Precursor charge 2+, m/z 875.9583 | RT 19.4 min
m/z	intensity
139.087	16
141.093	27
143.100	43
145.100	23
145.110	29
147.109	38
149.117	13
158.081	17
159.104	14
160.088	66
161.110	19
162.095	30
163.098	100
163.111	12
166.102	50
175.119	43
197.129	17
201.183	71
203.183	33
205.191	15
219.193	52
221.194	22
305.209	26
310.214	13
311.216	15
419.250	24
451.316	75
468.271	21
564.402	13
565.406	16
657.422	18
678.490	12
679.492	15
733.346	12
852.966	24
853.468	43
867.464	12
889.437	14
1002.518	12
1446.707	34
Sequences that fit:
#1 (itraq8)-NQTTLGVGAGQMNR	90%
PTMs: an iTRAQ 8-plex tag on the N-terminus | Chemical formula: C64[13C]7H123N24[15N]O24S | Monoisotopic mass: 1749.9099 Da | Precursor error: -4.5 ppm | Bond coverage: 5 of 13 | Protein match: Bifunctional purine biosynthesis protein PurH (purH, B0JL55) | Order not fixed by the main ion series: Q2-T4, G6-V7, G8-N13
Explained peaks:
mz,ion
175.119,y_1
419.250,b_1
733.346,y_7
867.464,precursor-NH3++
889.437,y_9
1002.518,y_10

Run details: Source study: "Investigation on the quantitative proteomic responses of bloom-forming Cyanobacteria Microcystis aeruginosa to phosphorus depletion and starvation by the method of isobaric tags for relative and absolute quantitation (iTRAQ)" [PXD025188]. Sample source (organism): Microcystis aeruginosa. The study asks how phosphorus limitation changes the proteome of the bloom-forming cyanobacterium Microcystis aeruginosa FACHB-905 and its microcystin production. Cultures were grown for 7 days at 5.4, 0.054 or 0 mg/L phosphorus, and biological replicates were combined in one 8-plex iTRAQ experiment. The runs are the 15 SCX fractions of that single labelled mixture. Sample conditions: strain: FACHB-905; material: cells; medium: BG-11 with varied phosphorus; time: 7 days; mixed conditions: phosphorus 5.4 mg/L (2 replicates), 0.054 mg/L (3 replicates), 0 mg/L (3 replicates); fraction: SCX fraction 5. Proteins were subjected to digestion with trypsin. Tandem mass spectra were obtained on Q Exactive HF by means of HCD fragmentation.